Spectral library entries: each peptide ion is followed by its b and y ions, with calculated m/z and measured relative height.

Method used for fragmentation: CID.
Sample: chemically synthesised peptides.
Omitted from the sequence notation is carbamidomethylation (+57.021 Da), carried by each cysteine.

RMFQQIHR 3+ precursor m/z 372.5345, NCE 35
175.119 35.1 y1
213.135 9.5 y3++
218.112 4.1 b3++
277.164 8.1 y4++
282.142 27.0 b4++
288.149 28.4 b2
312.178 100.0 y2
341.193 4.1 y5++
346.171 24.3 b5++
402.713 4.1 b6++
414.727 1.4 y6++
425.262 78.4 y3
435.217 48.7 b3
471.242 20.3 b7++
480.248 8.1 y7++
553.320 36.5 y4
563.276 37.8 b4
691.334 31.1 b5
804.419 6.8 b6

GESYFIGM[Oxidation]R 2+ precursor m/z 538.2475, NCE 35
175.119 6.0 y1
187.071 12.0 b2
274.103 11.0 b3
320.168 2.0 y5++
322.154 9.0 y2
379.176 100.0 y3
401.699 4.0 y6++
437.167 12.0 b4
445.215 70.0 y7++
492.260 65.0 y4
509.737 11.0 y8++
584.235 21.0 b5
639.328 89.0 y5
697.319 47.0 b6
754.341 6.0 b7
802.392 29.0 y6
889.424 45.0 y7
901.376 8.0 b8

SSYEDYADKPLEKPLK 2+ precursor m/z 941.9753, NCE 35
338.135 2.0 b3
357.250 35.0 y3
467.177 13.0 b4
476.813 7.0 y8++
485.345 33.0 y4
530.217 1.0 b9++
534.327 2.0 y9++
569.845 2.0 y10++
578.743 5.0 b10++
582.204 13.0 b5
614.387 10.0 y5
635.285 2.0 b11++
651.377 20.0 y11++
699.807 7.0 b12++
708.890 30.0 y12++
727.471 18.0 y6
745.268 16.0 b6
763.854 3.0 b13++
773.412 13.0 y13++
812.380 4.0 b14++
816.305 18.0 b7
824.524 100.0 y7
854.943 27.0 y14++
868.923 15.0 b15++
898.459 6.0 y15++
931.332 27.0 b8
952.619 82.0 y8
1059.427 12.0 b9
1067.646 38.0 y9
1138.683 45.0 y10
1156.479 3.0 b10
1269.563 7.0 b11
1301.746 31.0 y11
1398.606 43.0 b12
1416.773 15.0 y12
1526.701 74.0 b13
1545.816 4.0 y13
1736.838 1.0 b15

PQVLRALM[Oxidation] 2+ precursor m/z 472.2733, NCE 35
166.053 9.8 y1
226.119 56.1 b2
279.137 4.9 y2
297.690 2.4 b5++
325.187 21.9 b3
333.208 4.9 b6++
350.174 4.9 y3
389.750 17.1 b7++
423.747 2.4 y7++
438.271 4.9 b4
506.276 14.6 y4
594.372 7.3 b5
619.360 43.9 y5
665.409 7.3 b6
718.428 100.0 y6
778.493 26.8 b7
846.487 9.8 y7

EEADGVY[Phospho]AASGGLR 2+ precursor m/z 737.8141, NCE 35
259.092 2.0 b2
288.203 2.0 y2
330.130 2.0 b3
345.224 4.0 y3
402.246 20.0 y4
445.157 3.0 b4
487.229 2.0 y9++
489.278 39.0 y5
502.178 1.0 b5
515.740 7.0 y10++
560.315 23.0 y6
573.253 13.0 y11++
601.246 10.0 b6
608.772 13.0 y12++
631.352 35.0 y7
673.293 4.0 y13++
844.276 4.0 b7
874.382 100.0 y8
915.313 3.0 b8
973.450 9.0 y9
986.350 5.0 b9
1030.472 26.0 y10
1073.382 3.0 b10
1130.404 1.0 b11
1145.499 9.0 y11
1216.536 5.0 y12
1300.509 2.0 b13

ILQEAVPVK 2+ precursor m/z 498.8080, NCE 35
147.113 3.0 y1
227.175 28.0 b2
246.181 2.0 y2
343.234 75.0 y3
355.234 14.0 b3
385.724 67.0 y7++
442.302 45.0 y4
484.277 27.0 b4
513.340 15.0 y5
555.314 20.0 b5
642.382 47.0 y6
654.382 46.0 b6
751.435 2.0 b7
770.441 100.0 y7
850.503 10.0 b8
883.525 6.0 y8

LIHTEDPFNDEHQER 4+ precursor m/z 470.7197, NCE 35
175.119 1.0 y1
227.175 1.0 b2
285.143 2.0 y4++
297.666 3.0 b5++
304.162 2.0 y2
309.802 1.0 y7+++
349.664 17.0 y5++
355.179 40.0 b6++
358.825 2.0 y8+++
364.234 2.0 b3
391.176 94.0 y9+++
403.706 13.0 b7++
407.178 8.0 y6++
429.518 9.0 y10+++
432.220 4.0 y3
464.199 22.0 y7++
477.240 3.0 b8++
483.553 4.0 b12+++
506.215 1.0 y12+++
537.734 19.0 y8++
551.901 15.0 y13+++
569.279 4.0 y4
586.260 100.0 y9++
589.596 5.0 y14+++
591.775 11.0 b10++
594.325 5.0 b5
643.773 5.0 y10++
698.322 2.0 y5
709.352 24.0 b6
758.819 1.0 y12++
806.404 8.0 b7

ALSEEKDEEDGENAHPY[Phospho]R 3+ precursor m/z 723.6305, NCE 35
258.104 2.0 y3++
272.160 1.0 b3
326.634 12.0 y4++
329.674 1.0 b6++
362.152 3.0 y5++
401.203 3.0 b4
418.149 4.0 y2
419.174 8.0 y6++
483.695 2.0 y7++
512.206 41.0 y8++
515.201 100.0 y3
516.230 14.0 b9++
530.246 4.0 b5
569.719 9.0 y9++
602.254 3.0 b11++
634.241 7.0 y10++
652.260 33.0 y4
658.341 9.0 b6
666.776 4.0 b12++
698.762 9.0 y11++
756.275 20.0 y12++
759.316 9.0 b14++
773.368 6.0 b7
820.323 19.0 y13++
827.845 33.0 b15++
837.340 7.0 y6
876.371 15.0 b16++
884.844 12.0 y14++
902.410 6.0 b8
949.365 4.0 y15++
966.383 2.0 y7
992.881 40.0 y16++
1023.404 8.0 y8
1031.453 7.0 b9
1049.423 1.0 y17++
1146.480 25.0 b10
1203.501 1.0 b11
1332.544 7.0 b12
1396.516 1.0 y11
1446.587 2.0 b13
1511.543 1.0 y12
1517.624 10.0 b14

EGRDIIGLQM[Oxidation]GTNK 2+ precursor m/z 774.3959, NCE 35
261.156 8.0 y2
343.172 7.0 b3
362.203 4.0 y3
371.198 1.0 b7++
404.205 1.0 y7++
419.225 14.0 y4
458.199 31.0 b4
491.769 2.0 b9++
545.800 1.0 y10++
566.260 21.0 y5
571.283 28.0 b5
593.798 3.0 b11++
603.313 4.0 y11++
644.322 6.0 b12++
681.364 7.0 y12++
684.367 97.0 b6
694.319 22.0 y6
701.343 17.0 b13++
709.875 100.0 y13++
741.389 25.0 b7
807.403 6.0 y7
854.473 57.0 b8
864.424 66.0 y8
977.508 22.0 y9
982.532 44.0 b9
1090.593 23.0 y10
1129.567 17.0 b10
1186.589 5.0 b11
1205.620 11.0 y11
1287.636 15.0 b12
1401.679 10.0 b13

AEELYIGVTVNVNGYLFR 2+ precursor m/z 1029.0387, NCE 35
322.187 2.7 y2
330.130 2.7 b3
435.271 14.7 y3
443.214 8.0 b4
541.293 2.7 y9++
591.817 2.7 y10++
598.335 14.7 y4
606.277 22.7 b5
641.351 2.7 y11++
655.356 18.7 y5
719.361 30.7 b6
726.404 4.0 y13++
769.399 42.7 y6
776.383 16.0 b7
807.936 5.3 y14++
864.478 16.0 y15++
868.468 16.0 y7
875.451 64.0 b8
928.999 9.3 y16++
976.499 25.3 b9
982.510 77.3 y8
993.520 10.7 y17++
1075.567 8.0 b10
1081.579 40.0 y9
1182.627 90.7 y10
1189.610 8.0 b11
1281.695 21.3 y11
1288.678 36.0 b12
1338.716 100.0 y12
1402.721 10.7 b13
1451.801 30.7 y13
1459.743 5.3 b14
1614.864 8.0 y14
1622.806 10.7 b15
1727.948 1.3 y15
1735.890 4.0 b16
1882.958 6.7 b17

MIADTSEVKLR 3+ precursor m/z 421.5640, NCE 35
245.132 12.0 b2
258.187 2.0 y4++
288.203 1.0 y2
474.261 6.0 y8++
509.780 100.0 y9++
566.322 21.0 y10++

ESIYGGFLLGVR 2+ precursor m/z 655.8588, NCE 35
217.082 3.0 b2
274.187 7.0 y2
330.166 10.0 b3
331.209 52.0 y3
381.237 1.0 y7++
409.748 1.0 y8++
444.293 36.0 y4
491.279 22.0 y9++
493.229 9.0 b4
547.821 21.0 y10++
550.251 7.0 b5
557.377 37.0 y5
591.338 9.0 y11++
607.272 8.0 b6
704.445 17.0 y6
754.341 4.0 b7
761.467 34.0 y7
818.488 100.0 y8
867.425 6.0 b8
980.509 11.0 b9
981.552 74.0 y9
1037.530 4.0 b10
1094.636 5.0 y10
1136.599 10.0 b11

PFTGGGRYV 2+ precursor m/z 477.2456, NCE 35
245.128 30.0 b2
281.150 5.0 y2
337.174 2.0 b7++
346.176 23.0 b3
355.185 2.0 y7++
403.198 8.0 b4
418.706 26.0 b8++
428.719 7.0 y8++
437.251 5.0 y3
460.219 14.0 b5
494.272 3.0 y4
551.294 10.0 y5
608.315 34.0 y6
673.342 3.0 b7
709.363 100.0 y7
836.405 2.0 b8
856.431 9.0 y8

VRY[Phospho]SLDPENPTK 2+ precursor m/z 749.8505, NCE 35
345.213 7.0 y3
459.256 8.0 y4
577.748 1.0 b9++
685.352 76.0 y6
699.323 2.0 b5
700.316 5.0 y11++
800.378 1.0 y7
814.349 100.0 b6
1040.445 10.0 b8
1154.488 14.0 b9
1243.524 1.0 y10